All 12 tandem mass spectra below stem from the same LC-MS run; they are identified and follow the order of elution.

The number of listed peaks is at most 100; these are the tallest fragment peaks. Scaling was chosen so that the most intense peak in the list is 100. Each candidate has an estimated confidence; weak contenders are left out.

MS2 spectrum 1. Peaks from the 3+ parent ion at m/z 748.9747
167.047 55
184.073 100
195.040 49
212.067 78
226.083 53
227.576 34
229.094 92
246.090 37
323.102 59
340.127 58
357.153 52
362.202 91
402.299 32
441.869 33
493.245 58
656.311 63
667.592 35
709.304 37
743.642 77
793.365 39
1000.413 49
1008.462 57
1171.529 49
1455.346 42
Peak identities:
362.20 → y3
493.25 → y4
656.31 → y5
793.37 → y6
1008.46 → y8
1171.53 → y9
229.09 → b2
357.15 → b3
1000.41 → y16-NH3^2
212.07 → b2-NH3
340.13 → b3-NH3
246.09 → int(NM)
Match: NNQNMNNDEYTNHYMSQK
Probability correct: 90%

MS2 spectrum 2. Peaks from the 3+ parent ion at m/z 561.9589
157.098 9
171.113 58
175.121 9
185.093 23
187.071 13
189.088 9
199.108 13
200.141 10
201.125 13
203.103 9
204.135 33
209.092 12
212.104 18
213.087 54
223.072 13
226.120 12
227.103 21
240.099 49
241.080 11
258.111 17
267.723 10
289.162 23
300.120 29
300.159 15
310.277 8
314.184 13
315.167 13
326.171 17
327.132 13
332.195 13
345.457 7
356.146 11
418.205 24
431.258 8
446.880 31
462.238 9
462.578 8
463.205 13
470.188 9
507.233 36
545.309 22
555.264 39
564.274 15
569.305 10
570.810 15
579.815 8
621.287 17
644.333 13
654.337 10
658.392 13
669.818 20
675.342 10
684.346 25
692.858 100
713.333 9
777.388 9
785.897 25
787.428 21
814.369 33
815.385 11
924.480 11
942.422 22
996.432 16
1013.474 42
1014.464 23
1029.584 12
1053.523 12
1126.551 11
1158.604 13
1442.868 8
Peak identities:
204.14 → y2
332.20 → y3
431.26 → y4
545.31 → y5
658.39 → y6
787.43 → y7
1029.58 → y9
1158.60 → y10
579.82 → y10^2
644.33 → y11^2
692.86 → y12^2
785.90 → y14^2
171.11 → b2
300.16 → b3
314.18 → y3-H2O
315.17 → y3-NH3
570.81 → y10-H2O^2
684.35 → y12-NH3^2
777.39 → y14-NH3^2
356.15 → int(EPE)
470.19 → int(PEEN)
Match: LGEPEENKEINVQGK
Probability correct: 99%

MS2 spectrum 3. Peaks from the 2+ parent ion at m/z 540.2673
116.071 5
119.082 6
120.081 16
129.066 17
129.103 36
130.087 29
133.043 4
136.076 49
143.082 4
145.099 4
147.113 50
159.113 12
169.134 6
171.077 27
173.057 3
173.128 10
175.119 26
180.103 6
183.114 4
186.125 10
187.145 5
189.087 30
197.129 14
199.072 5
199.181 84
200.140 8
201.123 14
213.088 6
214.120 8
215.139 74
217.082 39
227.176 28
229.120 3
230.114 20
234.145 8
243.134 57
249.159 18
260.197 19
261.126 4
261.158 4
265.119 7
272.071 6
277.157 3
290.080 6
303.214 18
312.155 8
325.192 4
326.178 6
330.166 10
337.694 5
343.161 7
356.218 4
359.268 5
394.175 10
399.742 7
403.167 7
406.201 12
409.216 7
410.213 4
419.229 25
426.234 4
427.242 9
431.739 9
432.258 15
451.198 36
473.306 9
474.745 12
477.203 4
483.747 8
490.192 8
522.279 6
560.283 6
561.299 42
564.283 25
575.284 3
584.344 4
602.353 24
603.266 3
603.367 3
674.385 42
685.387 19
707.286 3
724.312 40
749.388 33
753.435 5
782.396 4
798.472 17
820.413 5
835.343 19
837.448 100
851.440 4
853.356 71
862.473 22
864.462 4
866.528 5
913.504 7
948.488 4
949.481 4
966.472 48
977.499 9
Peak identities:
147.11 → y1
234.15 → y2
394.18 → y3
451.20 → y4
564.28 → y5
724.31 → y6
853.36 → y7
227.18 → b2
356.22 → b3
129.10 → y1-H2O
130.09 → y1-NH3
707.29 → y6-NH3
835.34 → y7-H2O
199.18 → a2
403.17 → int(LEC(cam))
133.04 → imm. C(cam)
Match: LLEC(cam)LGC(cam)SK
Probability correct: 99%

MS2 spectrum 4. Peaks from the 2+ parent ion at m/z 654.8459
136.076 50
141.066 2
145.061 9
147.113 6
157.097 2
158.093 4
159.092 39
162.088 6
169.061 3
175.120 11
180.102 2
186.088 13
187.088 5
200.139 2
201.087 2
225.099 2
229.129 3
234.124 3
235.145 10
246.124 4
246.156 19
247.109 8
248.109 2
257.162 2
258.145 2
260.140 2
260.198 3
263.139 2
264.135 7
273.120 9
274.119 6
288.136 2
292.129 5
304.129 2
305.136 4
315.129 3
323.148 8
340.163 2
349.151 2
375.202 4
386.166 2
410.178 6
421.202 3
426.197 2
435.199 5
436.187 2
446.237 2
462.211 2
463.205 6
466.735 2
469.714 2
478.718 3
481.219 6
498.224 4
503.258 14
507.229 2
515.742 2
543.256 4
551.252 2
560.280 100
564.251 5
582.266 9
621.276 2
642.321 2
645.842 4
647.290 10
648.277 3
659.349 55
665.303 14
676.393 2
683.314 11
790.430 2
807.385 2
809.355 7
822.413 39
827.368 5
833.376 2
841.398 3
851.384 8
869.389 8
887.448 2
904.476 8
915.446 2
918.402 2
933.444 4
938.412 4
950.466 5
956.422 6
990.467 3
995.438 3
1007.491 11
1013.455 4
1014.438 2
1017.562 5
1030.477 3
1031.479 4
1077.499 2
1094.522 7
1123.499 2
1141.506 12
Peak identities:
147.11 → y1
260.20 → y2
676.39 → y6
790.43 → y7
904.48 → y8
1017.56 → y9
292.13 → b2
887.45 → y8-NH3
274.12 → b2-H2O
918.40 → b8-H2O
1031.48 → b9-H2O
264.14 → a2
645.84 → prec-H2O^2
136.08 → imm. Y
Match: QYINNDTSILK
Probability correct: 99%
Looks chimeric with: NAHSATTWSGQYVGGAEAR, 3+, precursor 654.98. Ions: y1 175.12, b2 186.09, y2 246.16, b3 323.15, y3 375.20, b4 410.18, y4 446.24, b5 481.22, y5 503.26, y6 560.28, b6 582.27, y7 659.35, b7 683.31, y8 822.41, b8 869.39, b9 956.42, y10 1007.49, y11 1094.52, b11 1141.51

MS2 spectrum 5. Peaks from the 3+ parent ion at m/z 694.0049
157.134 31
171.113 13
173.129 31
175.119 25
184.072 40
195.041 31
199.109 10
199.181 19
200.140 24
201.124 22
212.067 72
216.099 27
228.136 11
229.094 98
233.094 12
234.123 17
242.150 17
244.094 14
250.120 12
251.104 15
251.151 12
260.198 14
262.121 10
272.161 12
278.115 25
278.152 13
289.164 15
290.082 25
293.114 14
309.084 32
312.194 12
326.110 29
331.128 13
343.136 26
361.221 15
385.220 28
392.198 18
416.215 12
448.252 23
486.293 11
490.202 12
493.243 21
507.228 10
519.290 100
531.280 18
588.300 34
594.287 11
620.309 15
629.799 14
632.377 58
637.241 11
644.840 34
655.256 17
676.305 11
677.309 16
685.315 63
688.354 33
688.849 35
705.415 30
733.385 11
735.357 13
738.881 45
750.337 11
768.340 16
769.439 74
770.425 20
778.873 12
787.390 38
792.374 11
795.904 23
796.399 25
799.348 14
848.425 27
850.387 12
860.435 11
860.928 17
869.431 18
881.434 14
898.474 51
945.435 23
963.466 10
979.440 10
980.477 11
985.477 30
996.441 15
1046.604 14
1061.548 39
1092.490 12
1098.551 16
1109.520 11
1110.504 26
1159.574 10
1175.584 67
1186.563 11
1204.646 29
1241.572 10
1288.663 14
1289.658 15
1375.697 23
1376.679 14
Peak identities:
175.12 → y1
361.22 → y3
448.25 → y4
519.29 → y5
632.38 → y6
769.44 → y7
385.22 → y7^2
898.47 → y8
1061.55 → y9
531.28 → y9^2
1175.58 → y10
588.30 → y10^2
1288.66 → y11
644.84 → y11^2
1375.70 → y12
688.35 → y12^2
738.88 → y13^2
795.90 → y14^2
869.43 → y15^2
229.09 → b2
343.14 → b3
490.20 → b4
881.43 → y8-NH3
787.39 → y14-NH3^2
860.44 → y15-H2O^2
860.93 → y15-NH3^2
212.07 → b2-NH3
326.11 → b3-NH3
173.13 → int(SL-CO)
200.14 → int(LN-CO)
201.12 → int(SL)
216.10 → int(NT)
228.14 → int(LN)
234.12 → int(NF-CO)
250.12 → int(NY-CO)
251.15 → int(HI)
262.12 → int(NF)
272.16 → int(IAS)
278.12 → int(NY)
293.11 → int(YE)
416.22 → int(NTSL)
688.85 → y12^2+i
796.40 → y14^2+i
1289.66 → y11+i
Match: NNNFNTSLNYEHIASSVR
Probability correct: 99%

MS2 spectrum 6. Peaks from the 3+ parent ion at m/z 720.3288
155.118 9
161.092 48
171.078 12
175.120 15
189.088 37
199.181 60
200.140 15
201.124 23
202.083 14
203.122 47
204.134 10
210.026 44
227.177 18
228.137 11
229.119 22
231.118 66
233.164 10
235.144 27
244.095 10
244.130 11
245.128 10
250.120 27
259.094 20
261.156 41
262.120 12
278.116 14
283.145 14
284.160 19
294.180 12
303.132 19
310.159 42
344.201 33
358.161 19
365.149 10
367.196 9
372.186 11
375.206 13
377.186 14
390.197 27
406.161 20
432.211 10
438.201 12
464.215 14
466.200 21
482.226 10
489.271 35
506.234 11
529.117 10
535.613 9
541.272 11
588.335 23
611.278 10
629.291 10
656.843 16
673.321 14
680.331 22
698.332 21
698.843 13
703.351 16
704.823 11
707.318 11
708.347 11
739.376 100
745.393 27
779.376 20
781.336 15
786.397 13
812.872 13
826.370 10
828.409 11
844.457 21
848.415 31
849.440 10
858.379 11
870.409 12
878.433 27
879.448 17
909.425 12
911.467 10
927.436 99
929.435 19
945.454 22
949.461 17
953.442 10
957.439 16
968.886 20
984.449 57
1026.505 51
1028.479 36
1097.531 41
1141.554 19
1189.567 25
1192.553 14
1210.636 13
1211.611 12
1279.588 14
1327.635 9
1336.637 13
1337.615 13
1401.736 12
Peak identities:
541.27 → y4
739.38 → y6
870.41 → y7
927.44 → y8
464.22 → y8^2
1026.51 → y9
1189.57 → y10
1336.64 → y11
189.09 → b2
303.13 → b3
466.20 → b4
909.43 → y8-H2O
171.08 → b2-H2O
161.09 → a2
438.20 → a4
358.16 → int(VEE)
365.15 → int(SNY)
406.16 → int(EEF)
Match: TSNYVEEFYVGMPTHEQK
Probability correct: 90%

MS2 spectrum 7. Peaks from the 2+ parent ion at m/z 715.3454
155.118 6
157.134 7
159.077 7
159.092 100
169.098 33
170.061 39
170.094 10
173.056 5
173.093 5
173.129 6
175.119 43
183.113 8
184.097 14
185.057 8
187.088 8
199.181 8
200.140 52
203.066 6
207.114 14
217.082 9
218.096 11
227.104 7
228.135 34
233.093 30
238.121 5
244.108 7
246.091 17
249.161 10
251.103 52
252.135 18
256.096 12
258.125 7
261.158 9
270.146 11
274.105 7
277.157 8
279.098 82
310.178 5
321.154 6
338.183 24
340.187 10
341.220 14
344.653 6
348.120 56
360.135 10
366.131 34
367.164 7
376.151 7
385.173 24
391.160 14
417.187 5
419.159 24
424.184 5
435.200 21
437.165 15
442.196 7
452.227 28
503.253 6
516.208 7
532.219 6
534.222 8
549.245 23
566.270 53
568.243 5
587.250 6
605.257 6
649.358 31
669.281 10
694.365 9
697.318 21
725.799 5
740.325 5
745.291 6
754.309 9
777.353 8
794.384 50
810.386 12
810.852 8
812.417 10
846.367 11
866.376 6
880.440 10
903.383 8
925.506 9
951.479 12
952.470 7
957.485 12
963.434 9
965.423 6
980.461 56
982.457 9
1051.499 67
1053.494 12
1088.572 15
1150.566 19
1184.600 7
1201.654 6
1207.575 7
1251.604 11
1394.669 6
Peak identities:
261.16 → y2
697.32 → y6
957.49 → y8
1184.60 → y10
246.09 → b2
360.14 → b3
880.44 → b7
218.10 → a2
Match: NMNLFIFSSDNK
Probability correct: 90%
Looks chimeric with: NLIYLYPEIYK, 2+, precursor 714.90. Ions: b2 228.14, y2 310.18, b3 341.22, y5 649.36, y6 812.42, y7 925.51, y8 1088.57, y9 1201.65

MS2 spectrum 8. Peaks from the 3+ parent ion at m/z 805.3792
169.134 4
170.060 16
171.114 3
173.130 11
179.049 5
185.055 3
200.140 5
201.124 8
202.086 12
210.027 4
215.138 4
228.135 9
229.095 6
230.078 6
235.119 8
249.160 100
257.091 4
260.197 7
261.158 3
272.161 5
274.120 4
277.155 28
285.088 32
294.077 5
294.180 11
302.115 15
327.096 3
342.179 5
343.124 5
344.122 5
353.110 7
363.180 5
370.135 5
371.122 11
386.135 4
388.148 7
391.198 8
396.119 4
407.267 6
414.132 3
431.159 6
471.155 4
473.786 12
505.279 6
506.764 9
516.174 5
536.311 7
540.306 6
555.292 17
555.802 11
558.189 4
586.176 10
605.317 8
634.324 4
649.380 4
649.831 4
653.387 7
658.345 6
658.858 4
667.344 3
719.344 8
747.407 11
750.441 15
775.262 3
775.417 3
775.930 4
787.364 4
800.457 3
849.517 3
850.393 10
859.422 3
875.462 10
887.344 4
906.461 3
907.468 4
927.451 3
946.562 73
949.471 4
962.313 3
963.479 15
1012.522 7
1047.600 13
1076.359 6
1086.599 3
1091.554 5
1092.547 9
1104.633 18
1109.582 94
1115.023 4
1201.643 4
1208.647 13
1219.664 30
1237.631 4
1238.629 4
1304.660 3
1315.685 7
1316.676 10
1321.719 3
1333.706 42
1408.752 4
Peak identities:
260.20 → y2
505.28 → y4
634.32 → y5
747.41 → y6
875.46 → y7
1012.52 → y8
506.76 → y8^2
1109.58 → y9
555.29 → y9^2
1208.65 → y10
1321.72 → y11
775.42 → y13^2
906.46 → y15^2
302.12 → b2
431.16 → b3
1091.55 → y9-H2O
1092.55 → y9-NH3
962.31 → b8-NH3
1076.36 → b9-NH3
274.12 → a2
342.18 → int(NNL)
344.12 → int(DNN)
363.18 → int(PHQ)
719.34 → int(PHQLEN)
Match: WDEGDFDNNLVPHQLENMIK
Probability correct: 99%

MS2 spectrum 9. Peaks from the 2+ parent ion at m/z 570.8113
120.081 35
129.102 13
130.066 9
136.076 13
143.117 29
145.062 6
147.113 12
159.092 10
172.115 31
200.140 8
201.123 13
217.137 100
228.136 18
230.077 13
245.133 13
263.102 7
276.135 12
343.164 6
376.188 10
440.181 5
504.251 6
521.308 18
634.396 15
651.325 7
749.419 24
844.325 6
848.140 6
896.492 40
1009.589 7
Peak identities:
147.11 → y1
521.31 → y4
634.40 → y5
749.42 → y6
896.49 → y7
245.13 → b2
129.10 → y1-H2O
217.14 → a2
200.14 → int(QV-CO)
228.14 → int(QV)
263.10 → int(FD)
276.14 → int(FQ)
376.19 → int(LFD)
504.25 → int(DIFQ)
120.08 → imm. F
Match: MLFDIFQVK
Probability correct: 99%

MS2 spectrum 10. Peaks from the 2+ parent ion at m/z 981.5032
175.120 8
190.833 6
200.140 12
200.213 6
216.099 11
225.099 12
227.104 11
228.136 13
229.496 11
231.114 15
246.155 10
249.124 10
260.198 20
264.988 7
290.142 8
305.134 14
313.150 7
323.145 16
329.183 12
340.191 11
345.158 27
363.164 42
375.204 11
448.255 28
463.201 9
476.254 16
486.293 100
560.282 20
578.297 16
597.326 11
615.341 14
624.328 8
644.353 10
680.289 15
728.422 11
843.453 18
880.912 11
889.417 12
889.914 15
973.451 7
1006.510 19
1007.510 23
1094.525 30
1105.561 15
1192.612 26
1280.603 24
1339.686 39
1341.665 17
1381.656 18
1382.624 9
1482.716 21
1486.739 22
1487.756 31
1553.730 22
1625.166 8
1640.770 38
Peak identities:
260.20 → y2
486.29 → y4
615.34 → y5
728.42 → y6
843.45 → y7
1006.51 → y8
1105.56 → y9
1192.61 → y10
1339.69 → y11
1486.74 → y12
249.12 → b2
363.16 → b3
476.25 → b4
597.33 → y5-H2O
231.11 → b2-H2O
345.16 → b3-H2O
448.26 → a4
200.14 → int(NL-CO)
216.10 → int(TN)
227.10 → int(EP)
228.14 → int(NL)
329.18 → int(TNL)
375.20 → int(NLF)
1007.51 → y8+i
Match: FTNLFFSVYDIEPELK
Probability correct: 99%
Looks chimeric with: NAHSATTWSGQYVGGAEAR, 2+, precursor 981.96. Ions: y1 175.12, y2 246.16, b3 323.15, y6 560.28, y11 1094.53, y12 1280.60, y13 1381.66, y15 1553.73, y16 1640.77

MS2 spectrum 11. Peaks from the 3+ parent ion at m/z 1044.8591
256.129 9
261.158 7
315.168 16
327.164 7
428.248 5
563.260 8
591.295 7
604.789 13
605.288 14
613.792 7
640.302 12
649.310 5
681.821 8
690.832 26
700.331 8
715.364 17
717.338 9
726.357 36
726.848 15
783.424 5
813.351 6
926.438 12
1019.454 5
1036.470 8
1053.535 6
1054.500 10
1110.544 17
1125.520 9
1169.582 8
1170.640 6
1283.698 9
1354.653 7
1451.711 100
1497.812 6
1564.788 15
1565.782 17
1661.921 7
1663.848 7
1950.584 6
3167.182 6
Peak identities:
591.30 → y5
1110.54 → y9
1354.65 → y11
1451.71 → y12
726.36 → y12^2
1564.79 → y13
1663.85 → y14
813.35 → b6
926.44 → b7
1054.50 → b8
1125.52 → b9
563.26 → b9^2
613.79 → b10^2
649.31 → b11^2
1036.47 → b8-H2O
604.79 → b10-H2O^2
640.30 → b11-H2O^2
690.83 → b12-H2O^2
726.85 → b13-NH3^2
605.29 → b10-H2O^2+i
1565.78 → y13+i
Match: ENYKDYIQATATAVLPMLNYELSDEIK
Probability correct: 90%

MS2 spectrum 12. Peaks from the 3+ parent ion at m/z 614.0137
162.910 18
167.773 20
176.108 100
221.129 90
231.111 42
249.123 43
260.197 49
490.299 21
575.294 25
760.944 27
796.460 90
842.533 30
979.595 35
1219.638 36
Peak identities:
260.20 → y2
842.53 → y8
979.60 → y9
490.30 → y9^2
760.94 → y14^2
796.46 → y15^2
249.12 → b2
231.11 → b2-H2O
221.13 → a2
Match: FTAGLEELHGVLEAILK
Probability correct: 90%

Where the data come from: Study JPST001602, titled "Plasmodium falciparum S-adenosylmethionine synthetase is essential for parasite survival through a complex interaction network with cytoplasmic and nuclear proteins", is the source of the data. Recorded for this sample: organism: Plasmodium falciparum; strain: NF54; extract: streptavidin pull-down of biotinylated proteins; method: nanoLC-MS/MS Orbitrap Exploris 480 DDA positive mode. Digestion enzyme: trypsin. The peptide ions were fragmented by HCD.